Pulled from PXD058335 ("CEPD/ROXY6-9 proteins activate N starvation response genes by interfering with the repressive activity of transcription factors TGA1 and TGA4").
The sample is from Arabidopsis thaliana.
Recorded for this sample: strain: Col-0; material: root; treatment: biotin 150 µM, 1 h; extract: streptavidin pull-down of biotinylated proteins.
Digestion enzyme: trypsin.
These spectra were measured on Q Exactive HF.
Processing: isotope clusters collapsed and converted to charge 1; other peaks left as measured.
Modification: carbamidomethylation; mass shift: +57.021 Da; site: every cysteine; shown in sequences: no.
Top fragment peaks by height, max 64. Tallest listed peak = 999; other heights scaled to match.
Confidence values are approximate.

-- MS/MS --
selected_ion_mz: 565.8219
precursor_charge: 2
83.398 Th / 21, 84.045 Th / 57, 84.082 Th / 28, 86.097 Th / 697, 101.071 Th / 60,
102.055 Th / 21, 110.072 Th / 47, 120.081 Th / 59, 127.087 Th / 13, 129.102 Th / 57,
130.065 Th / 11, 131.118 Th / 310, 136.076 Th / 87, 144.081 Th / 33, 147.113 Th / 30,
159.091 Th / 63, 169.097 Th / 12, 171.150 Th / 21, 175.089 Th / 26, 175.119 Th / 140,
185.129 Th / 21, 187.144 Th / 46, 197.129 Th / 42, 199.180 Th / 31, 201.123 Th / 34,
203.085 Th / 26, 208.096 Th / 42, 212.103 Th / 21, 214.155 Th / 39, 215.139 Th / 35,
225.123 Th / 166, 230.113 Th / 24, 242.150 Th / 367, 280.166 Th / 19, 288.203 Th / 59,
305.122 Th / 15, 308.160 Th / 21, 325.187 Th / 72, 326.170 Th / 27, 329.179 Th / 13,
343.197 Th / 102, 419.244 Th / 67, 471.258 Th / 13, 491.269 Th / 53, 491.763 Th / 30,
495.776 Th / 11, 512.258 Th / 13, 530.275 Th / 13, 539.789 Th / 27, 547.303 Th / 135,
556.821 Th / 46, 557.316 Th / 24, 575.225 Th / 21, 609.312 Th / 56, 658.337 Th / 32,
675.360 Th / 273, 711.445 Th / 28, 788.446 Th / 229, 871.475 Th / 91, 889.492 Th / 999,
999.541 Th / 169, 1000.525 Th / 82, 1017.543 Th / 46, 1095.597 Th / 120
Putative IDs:
* LQTLQQMIR	50%
* LQTLQQMLR	50%
These differ only by I and L, which have the same mass.
Neutral mass: 1129.629 Da
Peak labels for the first candidate: {"y7": 889.492, "imm L/I": 86.097, "b2": 242.150, "y5": 675.360, "y6": 788.446, "y8-H2O": 999.541, "b2-NH3": 225.123, "y1": 175.119, "y4": 547.303, "b3": 343.197, "y7-H2O": 871.475, "y8-NH3": 1000.525, "b3-H2O": 325.187, "y3": 419.244, "imm Q": 101.071, "y2": 288.203, "imm Q-NH3": 84.045, "precursor-H2O^2": 556.821, "int(TL-CO)": 187.144, "y8": 1017.543, "int(TL-H2O)": 197.129, "a2": 214.155, "int(TL)": 215.139, "y5-NH3": 658.337, "b3-NH3": 326.170, "int(QT)": 230.113, "int(QT-H2O)": 212.103, "int(QTLQ)": 471.258, "y4-NH3": 530.275}